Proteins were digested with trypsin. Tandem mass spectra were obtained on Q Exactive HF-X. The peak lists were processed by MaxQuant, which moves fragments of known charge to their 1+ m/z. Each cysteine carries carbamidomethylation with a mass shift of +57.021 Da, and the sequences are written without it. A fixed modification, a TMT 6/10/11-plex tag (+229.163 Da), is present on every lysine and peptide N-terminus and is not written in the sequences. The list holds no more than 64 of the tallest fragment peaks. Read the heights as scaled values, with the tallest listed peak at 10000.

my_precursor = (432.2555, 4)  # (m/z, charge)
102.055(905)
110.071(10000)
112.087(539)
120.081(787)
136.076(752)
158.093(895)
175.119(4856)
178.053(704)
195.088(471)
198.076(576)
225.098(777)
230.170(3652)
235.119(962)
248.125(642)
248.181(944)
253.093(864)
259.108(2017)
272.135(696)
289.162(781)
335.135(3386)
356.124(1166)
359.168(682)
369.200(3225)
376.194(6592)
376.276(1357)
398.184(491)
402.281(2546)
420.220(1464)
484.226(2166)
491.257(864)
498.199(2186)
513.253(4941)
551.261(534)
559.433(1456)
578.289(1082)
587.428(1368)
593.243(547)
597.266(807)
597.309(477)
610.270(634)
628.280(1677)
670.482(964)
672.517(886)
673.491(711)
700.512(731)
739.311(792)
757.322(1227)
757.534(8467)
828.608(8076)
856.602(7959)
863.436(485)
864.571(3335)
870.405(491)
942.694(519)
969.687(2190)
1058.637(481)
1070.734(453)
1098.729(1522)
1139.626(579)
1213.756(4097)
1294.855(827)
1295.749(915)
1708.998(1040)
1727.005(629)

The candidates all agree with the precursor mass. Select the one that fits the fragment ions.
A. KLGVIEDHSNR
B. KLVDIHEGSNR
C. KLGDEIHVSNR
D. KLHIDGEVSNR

Option: A; peptide: KLGVIEDHSNR.

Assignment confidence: very strong, 99%
Peak annotations: y1 at 175.119, y2 at 289.162, y3 at 376.194, y4 at 513.253, y5 at 628.280, y6 at 757.322, y7 at 870.405, b1 at 587.428, b2 at 700.512, b3 at 757.534, b4 at 856.602, b5 at 969.687, b6 at 1098.729, b7 at 1213.756, y1-NH3 at 158.093, y2-NH3 at 272.135, y3-NH3 at 359.168, y4-H2O^2 at 248.125, y5-H2O at 610.270, y6-H2O at 739.311, a1 at 559.433, a2 at 672.517, a4 at 828.608, a6 at 1070.734, int. HS at 225.098, int. DH at 253.093, E immonium at 102.055, H immonium at 110.071, R-NH3 immonium at 112.087, tag ion at 230.170